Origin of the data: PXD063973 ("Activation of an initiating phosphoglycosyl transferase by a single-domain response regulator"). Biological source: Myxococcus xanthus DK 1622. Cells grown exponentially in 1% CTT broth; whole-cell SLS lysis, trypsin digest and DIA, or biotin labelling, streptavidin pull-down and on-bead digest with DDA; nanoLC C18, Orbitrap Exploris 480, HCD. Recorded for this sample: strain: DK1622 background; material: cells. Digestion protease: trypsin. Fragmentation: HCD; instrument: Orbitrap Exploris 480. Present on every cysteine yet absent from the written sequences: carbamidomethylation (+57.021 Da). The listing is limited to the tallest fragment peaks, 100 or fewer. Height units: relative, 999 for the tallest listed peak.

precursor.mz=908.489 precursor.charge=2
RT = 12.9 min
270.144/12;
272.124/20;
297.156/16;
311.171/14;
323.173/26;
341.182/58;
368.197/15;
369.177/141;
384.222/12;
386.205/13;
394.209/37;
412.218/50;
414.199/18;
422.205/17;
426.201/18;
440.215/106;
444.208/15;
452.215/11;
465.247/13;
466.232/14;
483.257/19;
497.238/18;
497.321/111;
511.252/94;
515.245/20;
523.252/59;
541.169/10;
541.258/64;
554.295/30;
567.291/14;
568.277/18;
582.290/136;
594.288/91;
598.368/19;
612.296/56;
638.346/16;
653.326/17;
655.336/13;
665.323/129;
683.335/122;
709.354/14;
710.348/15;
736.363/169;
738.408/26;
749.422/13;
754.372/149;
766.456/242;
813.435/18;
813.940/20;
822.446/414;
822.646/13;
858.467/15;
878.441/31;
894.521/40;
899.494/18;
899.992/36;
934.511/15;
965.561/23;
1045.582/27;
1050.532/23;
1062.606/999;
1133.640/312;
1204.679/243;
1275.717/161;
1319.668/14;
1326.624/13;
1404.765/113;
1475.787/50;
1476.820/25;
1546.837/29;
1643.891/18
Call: TAPAAEAAAPAQPATPRPK (prob. 99%)
Elemental formula: C79H130N24O25 | Matched intensity: 89% | Bonds covered: 13 of 18 | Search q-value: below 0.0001 | From protein: Ribosomal protein S1 family protein (MXAN_3559, Q1D6H1) | Protein positions: 421-439 | Species: Myxococcus xanthus | Order not shown by the fragments: T1-A2, P13-A14, P16-K19
Ion assignments:
b3: 270.144
int(AAE): 272.124
int(PAQ): 297.156
int(APAA): 311.171
b4-H2O: 323.173
b4: 341.182
int(PAAE): 369.177
a5: 384.222
b5-H2O: 394.209
b5: 412.218
int(PAAEA): 440.215
int(PAQPA): 465.247
y4: 497.321
int(PAAEAA): 511.252
b6-H2O: 523.252
b6: 541.258
b7-H2O: 594.288
y5: 598.368
b7: 612.296
a8: 655.336
b8-H2O: 665.323
b8: 683.335
b9-H2O: 736.363
y15^2: 738.408
y7-NH3: 749.422
b9: 754.372
y7: 766.456
y17-H2O^2: 813.435
y17-NH3^2: 813.940
y17^2: 822.446
y8: 894.521
prec-H2O^2: 899.494
prec-H2O^2+i: 899.992
y9: 965.561
y10-NH3: 1045.582
b12: 1050.532
y10: 1062.606
y11: 1133.640
y12: 1204.679
y13: 1275.717
b15: 1319.668
y14: 1404.765
y15: 1475.787
y16: 1546.837
y17: 1643.891